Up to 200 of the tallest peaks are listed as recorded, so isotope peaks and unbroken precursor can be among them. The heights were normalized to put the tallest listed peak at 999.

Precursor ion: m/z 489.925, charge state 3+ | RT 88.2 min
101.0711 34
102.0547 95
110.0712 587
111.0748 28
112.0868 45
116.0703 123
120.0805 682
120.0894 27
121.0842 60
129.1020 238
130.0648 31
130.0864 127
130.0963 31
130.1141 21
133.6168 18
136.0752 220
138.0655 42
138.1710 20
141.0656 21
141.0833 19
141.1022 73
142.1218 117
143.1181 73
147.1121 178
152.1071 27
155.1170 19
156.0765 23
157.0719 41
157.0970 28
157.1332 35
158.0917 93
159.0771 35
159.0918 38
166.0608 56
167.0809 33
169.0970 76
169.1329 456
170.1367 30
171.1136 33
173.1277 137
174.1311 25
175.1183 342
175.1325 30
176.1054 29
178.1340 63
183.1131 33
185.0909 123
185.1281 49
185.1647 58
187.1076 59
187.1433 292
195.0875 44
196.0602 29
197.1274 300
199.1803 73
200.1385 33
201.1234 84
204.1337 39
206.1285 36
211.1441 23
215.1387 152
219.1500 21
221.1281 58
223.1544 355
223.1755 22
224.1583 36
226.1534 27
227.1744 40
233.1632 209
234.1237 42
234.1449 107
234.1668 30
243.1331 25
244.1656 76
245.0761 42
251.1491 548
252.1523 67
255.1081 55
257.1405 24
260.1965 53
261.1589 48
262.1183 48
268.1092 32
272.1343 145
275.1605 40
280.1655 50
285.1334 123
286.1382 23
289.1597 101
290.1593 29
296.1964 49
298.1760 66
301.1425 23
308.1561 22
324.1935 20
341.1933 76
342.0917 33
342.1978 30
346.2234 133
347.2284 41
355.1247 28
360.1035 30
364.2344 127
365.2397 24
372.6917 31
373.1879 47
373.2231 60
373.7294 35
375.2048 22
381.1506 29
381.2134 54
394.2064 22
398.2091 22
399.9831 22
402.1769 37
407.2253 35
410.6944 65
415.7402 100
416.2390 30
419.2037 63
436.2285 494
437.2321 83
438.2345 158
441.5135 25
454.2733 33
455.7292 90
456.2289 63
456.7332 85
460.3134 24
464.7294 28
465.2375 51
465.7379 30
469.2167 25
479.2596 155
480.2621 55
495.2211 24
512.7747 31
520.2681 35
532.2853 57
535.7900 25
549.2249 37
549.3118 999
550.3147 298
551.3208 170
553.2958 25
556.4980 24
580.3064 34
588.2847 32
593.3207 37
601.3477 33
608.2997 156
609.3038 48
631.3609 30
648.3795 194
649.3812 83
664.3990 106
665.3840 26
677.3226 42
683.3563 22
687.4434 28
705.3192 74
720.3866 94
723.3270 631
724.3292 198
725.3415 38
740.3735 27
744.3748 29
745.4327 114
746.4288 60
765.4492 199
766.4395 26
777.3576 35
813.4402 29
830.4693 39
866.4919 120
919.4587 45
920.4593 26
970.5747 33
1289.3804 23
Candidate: HLIDEDPVLFNR (high)
Mods: none; Chemical formula: C66H102N18O20; Monoisotopic mass: 1466.7518 Da; Explained intensity: 57%; Cleavages seen: 10 of 11; Neutral mass: 1466.753 Da
Assigned peaks: {"175.1183": "y1", "289.1597": "y2", "436.2285": "y3", "549.3118": "y4", "275.1605": "y4++", "648.3795": "y5", "745.4327": "y6", "373.2231": "y6++", "251.1491": "b2", "364.2344": "b3", "479.2596": "b4", "608.2997": "b5", "723.3270": "b6", "410.6944": "b7++", "158.0917": "y1-NH3", "272.1343": "y2-NH3", "419.2037": "y3-NH3", "532.2853": "y4-NH3", "346.2234": "b3-H2O", "705.3192": "b6-H2O", "223.1544": "a2", "580.3064": "a5", "169.1329": "int. PV-CO", "197.1274": "int. PV", "199.1803": "int. LI-CO", "227.1744": "int. LI", "233.1632": "int. LF-CO", "234.1237": "int. FN-CO", "245.0761": "int. DE", "261.1589": "int. LF", "262.1183": "int. FN", "342.0917": "int. DED-H2O", "360.1035": "int. DED", "102.0547": "E immonium", "110.0712": "H immonium", "112.0868": "R-NH3 immonium", "120.0805": "F immonium", "111.0748": "H immonium 13C", "121.0842": "F immonium 13C", "170.1367": "int. PV-CO 13C", "224.1583": "a2 13C", "234.1668": "int. LF-CO 13C", "252.1523": "b2 13C", "347.2284": "b3-H2O 13C", "365.2397": "b3 13C", "437.2321": "y3 13C", "480.2621": "b4 13C", "550.3147": "y4 13C", "551.3208": "y4 13C2", "609.3038": "b5 13C", "649.3812": "y5 13C", "724.3292": "b6 13C"}

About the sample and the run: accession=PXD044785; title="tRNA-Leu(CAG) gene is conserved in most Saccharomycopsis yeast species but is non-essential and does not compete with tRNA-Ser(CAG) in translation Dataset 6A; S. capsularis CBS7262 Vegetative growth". This sample is of Saccharomycopsis capsularis origin. Recorded for this sample: strain: CBS7262; material: cells; time: vegetative growth, 3 days; medium: YPD agar. The peptides come from proteins digested with trypsin. Mass spectrometer Q Exactive, fragmentation HCD.